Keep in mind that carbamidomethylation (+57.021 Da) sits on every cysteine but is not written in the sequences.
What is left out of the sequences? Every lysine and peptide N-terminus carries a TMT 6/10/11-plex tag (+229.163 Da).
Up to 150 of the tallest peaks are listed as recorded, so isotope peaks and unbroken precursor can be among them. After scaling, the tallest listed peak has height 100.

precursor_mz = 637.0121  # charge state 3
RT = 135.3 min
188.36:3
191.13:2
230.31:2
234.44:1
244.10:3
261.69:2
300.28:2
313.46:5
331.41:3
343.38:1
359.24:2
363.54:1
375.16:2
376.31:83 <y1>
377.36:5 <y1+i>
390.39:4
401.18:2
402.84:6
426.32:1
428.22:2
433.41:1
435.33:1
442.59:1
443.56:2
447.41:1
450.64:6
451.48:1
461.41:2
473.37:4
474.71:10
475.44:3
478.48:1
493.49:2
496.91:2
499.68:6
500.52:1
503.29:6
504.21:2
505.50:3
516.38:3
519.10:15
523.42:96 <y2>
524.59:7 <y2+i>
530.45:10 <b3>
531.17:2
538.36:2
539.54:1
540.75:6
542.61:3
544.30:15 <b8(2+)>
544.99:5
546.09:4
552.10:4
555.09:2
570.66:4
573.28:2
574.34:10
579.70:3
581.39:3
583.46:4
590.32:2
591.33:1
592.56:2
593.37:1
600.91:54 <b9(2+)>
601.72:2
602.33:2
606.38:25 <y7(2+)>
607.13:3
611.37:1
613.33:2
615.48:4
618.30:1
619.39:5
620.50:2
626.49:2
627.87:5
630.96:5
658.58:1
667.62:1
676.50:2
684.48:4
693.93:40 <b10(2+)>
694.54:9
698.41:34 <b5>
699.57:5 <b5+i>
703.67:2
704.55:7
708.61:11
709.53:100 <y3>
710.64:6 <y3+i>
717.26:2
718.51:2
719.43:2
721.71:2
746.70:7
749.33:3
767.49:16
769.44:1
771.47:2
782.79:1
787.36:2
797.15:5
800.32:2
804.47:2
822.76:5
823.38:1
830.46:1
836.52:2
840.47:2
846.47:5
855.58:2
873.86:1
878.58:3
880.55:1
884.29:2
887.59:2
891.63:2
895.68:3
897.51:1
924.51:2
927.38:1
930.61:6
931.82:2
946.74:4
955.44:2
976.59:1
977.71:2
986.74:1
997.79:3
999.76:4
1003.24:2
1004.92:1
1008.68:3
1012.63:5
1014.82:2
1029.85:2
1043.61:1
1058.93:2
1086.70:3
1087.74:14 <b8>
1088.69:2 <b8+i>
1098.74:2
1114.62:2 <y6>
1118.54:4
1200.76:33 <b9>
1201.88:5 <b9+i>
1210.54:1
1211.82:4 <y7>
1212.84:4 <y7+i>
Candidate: EGNPAPEYIWFK
Estimated confidence: very strong, 99%
Modified residues: only the fixed ones; Monoisotopic mass: 1908.0187 Da; Species: Mus musculus; Precursor neutral mass: 1908.014 Da; Order taken from the database: E1-N3, P4-A5, E7-Y8

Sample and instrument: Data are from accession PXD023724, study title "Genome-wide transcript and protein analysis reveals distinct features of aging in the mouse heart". The sample derives from Mus musculus. Experimental condition: strain: Diversity Outbred; material: heart; mixed in run: 10 mice of ages 6, 12 and 18 months, both sexes. Proteolysis: trypsin. Instrument = Orbitrap Fusion; fragmentation = CID. Low-resolution MS/MS; allow 0.5 m/z on fragment masses.